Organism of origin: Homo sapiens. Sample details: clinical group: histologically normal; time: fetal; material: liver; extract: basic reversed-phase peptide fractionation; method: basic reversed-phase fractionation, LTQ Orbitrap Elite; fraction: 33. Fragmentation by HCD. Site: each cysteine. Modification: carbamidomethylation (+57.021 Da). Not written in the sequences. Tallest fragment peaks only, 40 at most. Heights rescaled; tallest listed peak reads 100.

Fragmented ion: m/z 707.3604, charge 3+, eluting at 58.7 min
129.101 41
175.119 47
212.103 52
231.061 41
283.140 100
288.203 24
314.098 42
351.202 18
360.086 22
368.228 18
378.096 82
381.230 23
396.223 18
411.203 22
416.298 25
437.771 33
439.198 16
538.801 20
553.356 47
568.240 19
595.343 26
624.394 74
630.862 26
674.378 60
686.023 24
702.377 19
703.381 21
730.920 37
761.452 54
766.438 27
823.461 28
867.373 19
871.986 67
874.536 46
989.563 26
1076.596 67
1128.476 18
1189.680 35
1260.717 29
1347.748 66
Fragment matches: 175.12 [y1 +R], 288.20 [y2 +L], 416.30 [y3 +K], 553.36 [y4 +H], 624.39 [y5 +A], 761.45 [y6 +H], 381.23 [y6++], 874.54 [y7 +L], 437.77 [y7++], 989.56 [y8 +D], 1076.60 [y9 +S], 538.80 [y9++], 1189.68 [y10 +L], 595.34 [y10++], 1260.72 [y11 +A], 630.86 [y11++], 1347.75 [y12 +S], 674.38 [y12++], 730.92 [y13++ +L], 766.44 [y14++ +A], 823.46 [y15++ +N], 871.99 [y16++ +P], 231.06 [b2 +DD], 378.10 [b3 +M[Oxidation]], 314.10 [b3-CH4SO], 360.09 [b3-H2O], 686.02 [p-CH4SO+++], 212.10 [int(PN)], 283.14 [int(PNA)], 396.22 [int(PNAL)]
Peptide candidates:
  DDM[Oxidation]PNALSALSDLHAHKLR (prob. 99%)
Modifications: oxidation on M3 | Theoretical neutral mass: 2119.0480 Da | Precursor error: +5.3 ppm | Explained intensity: 86% | Backbone bonds with an ion: 17 of 18 | Precursor neutral mass: 2119.059 Da | Residues whose order the peaks leave open: none